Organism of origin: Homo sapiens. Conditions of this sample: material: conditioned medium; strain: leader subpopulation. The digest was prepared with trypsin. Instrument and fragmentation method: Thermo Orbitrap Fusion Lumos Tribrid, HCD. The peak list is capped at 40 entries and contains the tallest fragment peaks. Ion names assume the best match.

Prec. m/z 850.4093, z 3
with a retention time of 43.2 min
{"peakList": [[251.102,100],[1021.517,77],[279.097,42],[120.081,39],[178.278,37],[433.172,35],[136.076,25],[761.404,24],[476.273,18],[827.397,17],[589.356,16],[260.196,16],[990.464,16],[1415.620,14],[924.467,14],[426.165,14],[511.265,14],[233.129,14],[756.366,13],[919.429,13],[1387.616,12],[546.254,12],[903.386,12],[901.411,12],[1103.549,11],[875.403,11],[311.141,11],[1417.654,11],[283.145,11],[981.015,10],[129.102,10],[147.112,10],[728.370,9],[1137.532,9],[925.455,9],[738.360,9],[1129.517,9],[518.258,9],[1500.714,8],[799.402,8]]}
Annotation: immonium F 120.081, y1-18 129.102, immonium Y 136.076, y1 147.112, a2 251.102, y2 260.196, b2 279.097, internal-YF-28 283.145, internal-YF 311.141, b3 426.165, internal-PYGD 433.172, y4 476.273, y9^2+ 511.265, internal-PYGDI 546.254, y5 589.356, y7 761.404, y8 924.467, y9 1021.517, b12 1415.620
ID: DYFYASRPESQALPYGDISELK (prob. 0.99)
Modifications: none
Elemental formula: C116H169N27O38
Calculated mass: 2548.2122 Da
Precursor mass error: -2.4 ppm
Share of listed intensity explained: 66%
Bonds covered: 10 of 21
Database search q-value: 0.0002
Organism: Homo sapiens
Precursor neutral mass: 2548.206 Da